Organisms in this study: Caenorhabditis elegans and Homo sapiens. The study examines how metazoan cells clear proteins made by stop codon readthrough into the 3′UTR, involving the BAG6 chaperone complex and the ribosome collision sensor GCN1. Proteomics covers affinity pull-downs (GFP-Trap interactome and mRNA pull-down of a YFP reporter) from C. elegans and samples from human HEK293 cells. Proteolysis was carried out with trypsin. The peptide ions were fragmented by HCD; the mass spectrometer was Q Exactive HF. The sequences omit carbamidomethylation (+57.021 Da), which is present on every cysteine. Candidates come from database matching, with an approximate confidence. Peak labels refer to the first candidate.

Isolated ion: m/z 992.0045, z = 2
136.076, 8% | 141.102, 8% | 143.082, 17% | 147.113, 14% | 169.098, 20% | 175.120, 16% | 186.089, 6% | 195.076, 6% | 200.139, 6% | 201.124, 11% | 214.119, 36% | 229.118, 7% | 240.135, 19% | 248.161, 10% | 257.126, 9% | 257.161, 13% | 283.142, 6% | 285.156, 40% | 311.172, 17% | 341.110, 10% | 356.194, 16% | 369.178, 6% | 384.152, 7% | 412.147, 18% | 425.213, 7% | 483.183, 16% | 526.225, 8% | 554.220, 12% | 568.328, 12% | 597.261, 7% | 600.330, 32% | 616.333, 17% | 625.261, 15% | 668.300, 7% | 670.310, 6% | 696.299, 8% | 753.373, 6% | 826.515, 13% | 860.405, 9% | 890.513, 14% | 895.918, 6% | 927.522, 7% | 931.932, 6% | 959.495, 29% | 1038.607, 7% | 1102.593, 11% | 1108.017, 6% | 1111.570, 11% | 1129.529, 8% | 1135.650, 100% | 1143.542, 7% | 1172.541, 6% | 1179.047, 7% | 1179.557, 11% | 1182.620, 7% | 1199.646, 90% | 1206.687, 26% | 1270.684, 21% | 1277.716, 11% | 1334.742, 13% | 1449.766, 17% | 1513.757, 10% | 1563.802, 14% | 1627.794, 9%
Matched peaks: 175.120: y1 | 890.513: y8 | 1102.593: y10 | 1199.646: y11 | 600.330: y11^2 | 1270.684: y12 | 1513.757: y15 | 143.082: b2 | 214.119: b3 | 285.156: b4 | 356.194: b5 | 826.515: y8-CH4SO | 1135.650: y11-CH4SO | 1182.620: y11-NH3 | 568.328: y11-CH4SO^2 | 1206.687: y12-CH4SO | 1277.716: y13-CH4SO | 1334.742: y14-CH4SO | 1449.766: y15-CH4SO | 625.261: b8-NH3 | 696.299: b9-NH3 | 257.161: a4 | 240.135: int(AAP) | 257.126: int(AAN)
Match: AAAAANN(+0.98)GAAPPDLSLM(+15.99)ALAR
P(correct): 0.90
PTMs: deamidation on N7 and oxidation on M17; Elemental formula: C83H139N25O29S; Mass error: +2.7 ppm; Share of listed intensity explained: 59%; Backbone bonds with an ion: 10 of 20; Protein match: Cytochrome c domain-containing protein (cyc-1, Q18853); Protein positions: 136-156; Order taken from the database: N7-A9, P12-D13, L14-A20